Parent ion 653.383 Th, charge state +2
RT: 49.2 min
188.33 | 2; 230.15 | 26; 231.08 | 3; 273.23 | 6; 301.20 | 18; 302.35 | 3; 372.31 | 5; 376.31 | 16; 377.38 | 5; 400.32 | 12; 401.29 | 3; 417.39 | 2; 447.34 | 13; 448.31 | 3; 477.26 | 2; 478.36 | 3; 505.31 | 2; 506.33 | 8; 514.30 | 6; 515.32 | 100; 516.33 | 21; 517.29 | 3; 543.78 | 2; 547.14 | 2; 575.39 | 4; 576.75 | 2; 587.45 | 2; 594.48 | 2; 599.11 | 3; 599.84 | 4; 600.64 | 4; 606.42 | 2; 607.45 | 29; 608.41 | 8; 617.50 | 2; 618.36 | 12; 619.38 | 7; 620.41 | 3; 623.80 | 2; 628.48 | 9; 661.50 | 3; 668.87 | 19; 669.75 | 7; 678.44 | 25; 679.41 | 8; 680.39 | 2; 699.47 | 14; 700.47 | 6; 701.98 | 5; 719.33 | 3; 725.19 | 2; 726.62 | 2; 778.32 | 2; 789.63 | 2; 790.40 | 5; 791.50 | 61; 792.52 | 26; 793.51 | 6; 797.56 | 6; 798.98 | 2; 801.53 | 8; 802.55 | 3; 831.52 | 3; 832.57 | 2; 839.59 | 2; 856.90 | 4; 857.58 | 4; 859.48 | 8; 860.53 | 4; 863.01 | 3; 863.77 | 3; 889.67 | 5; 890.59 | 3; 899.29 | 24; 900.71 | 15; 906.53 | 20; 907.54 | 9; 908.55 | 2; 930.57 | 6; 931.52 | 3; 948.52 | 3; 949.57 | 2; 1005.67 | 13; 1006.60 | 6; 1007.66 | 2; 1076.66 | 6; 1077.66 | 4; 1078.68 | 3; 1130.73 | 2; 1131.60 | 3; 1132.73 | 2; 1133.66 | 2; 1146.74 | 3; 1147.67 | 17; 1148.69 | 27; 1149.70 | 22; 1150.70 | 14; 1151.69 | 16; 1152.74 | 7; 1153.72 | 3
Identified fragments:
y(1) +K(+229.16) 376.31
y(2) +A 447.34
y(3) +C(+57.02) 607.45
y(4) +A 678.44
y(5) +L 791.50
y(6) +D 906.53
y(7) +V 1005.67
b(1) +(+229.16)-A 301.20
b(2) +V 400.32
b(3) +D 515.32
b(4) +L 628.48
b(5) +A 699.47
b(6) +C(+57.02) 859.48
b(7) +A 930.57
a(1) 273.23
a(2) 372.31
a(6) 831.52
y(1) 13C 377.38
b(2) 13C 401.29
y(2) 13C 448.31
b(3) 13C 516.33
y(3) 13C 608.41
y(4) 13C 679.41
b(5) 13C 700.47
y(5) 13C 792.52
b(6) 13C 860.53
y(6) 13C 907.54
b(7) 13C 931.52
y(7) 13C 1006.60
Leading candidate: (+229.16)-AVDLAC(+57.02)AK(+229.16), probability 0.99
Formula: C51[13C]8H102N12[15N]2O16S | Explained intensity: 54% | Bonds covered: 7 of 7 | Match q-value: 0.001 | From protein: Malate dehydrogenase (PECAL_2P29950, A0A8J2SMG9) | Protein's organism: Pelagomonas calceolata | Measured neutral mass: 1304.751 Da | Stretches of unproven order: none

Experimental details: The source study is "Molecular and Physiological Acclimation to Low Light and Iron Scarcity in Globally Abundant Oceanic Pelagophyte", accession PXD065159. The sample analysed here came from Pelagomonas calceolata. The sample: strain: CCMP1756; material: cells; medium: Aquil synthetic seawater; mixed conditions: iron replete, deplete and resupply at high and low light, day and night, plus pooled reference; fraction: 10. Peptides were produced with trypsin as the protease. Peptides were fragmented with CID and the spectra were recorded on LTQ Orbitrap Velos. Fragment tolerance: 0.5 m/z.